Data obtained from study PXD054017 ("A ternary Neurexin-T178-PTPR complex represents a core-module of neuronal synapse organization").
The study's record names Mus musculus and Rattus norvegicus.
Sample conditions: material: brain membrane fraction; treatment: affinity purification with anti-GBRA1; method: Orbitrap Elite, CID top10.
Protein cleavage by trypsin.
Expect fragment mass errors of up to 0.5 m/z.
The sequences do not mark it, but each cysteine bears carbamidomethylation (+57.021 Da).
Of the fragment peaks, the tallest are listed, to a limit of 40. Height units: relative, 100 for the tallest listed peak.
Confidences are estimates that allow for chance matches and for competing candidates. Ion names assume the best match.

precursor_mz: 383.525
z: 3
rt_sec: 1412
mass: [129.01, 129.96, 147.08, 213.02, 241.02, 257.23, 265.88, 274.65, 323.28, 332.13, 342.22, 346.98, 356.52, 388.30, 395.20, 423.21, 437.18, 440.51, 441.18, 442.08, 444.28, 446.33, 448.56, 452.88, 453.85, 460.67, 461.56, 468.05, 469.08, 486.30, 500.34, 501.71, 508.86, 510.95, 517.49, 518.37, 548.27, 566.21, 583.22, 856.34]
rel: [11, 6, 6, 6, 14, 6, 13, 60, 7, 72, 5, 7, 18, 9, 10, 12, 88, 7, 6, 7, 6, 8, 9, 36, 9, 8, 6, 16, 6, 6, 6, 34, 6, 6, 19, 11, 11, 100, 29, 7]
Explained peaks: 147.08 [y1]; 388.30 [y3]; 548.27 [y4]; 274.65 [y4²⁺]; 332.13 [y5²⁺]; 446.33 [y7²⁺]; 510.95 [y8²⁺]; 486.30 [b4]; 501.71 [b8²⁺]; 129.01 [y1-H2O]; 257.23 [y2-H2O]; 323.28 [y5-H2O²⁺]; 241.02 [b2-NH3]; 583.22 [b5-H2O]; 856.34 [b7-H2O]
First choice: QET[Formyl]VDCLKK
Match probability: 55%
Competing matches: [Formyl]-QETVDCLKK 25%
Same sequence; the site is what is uncertain.
Precursor neutral mass: 1147.553 Da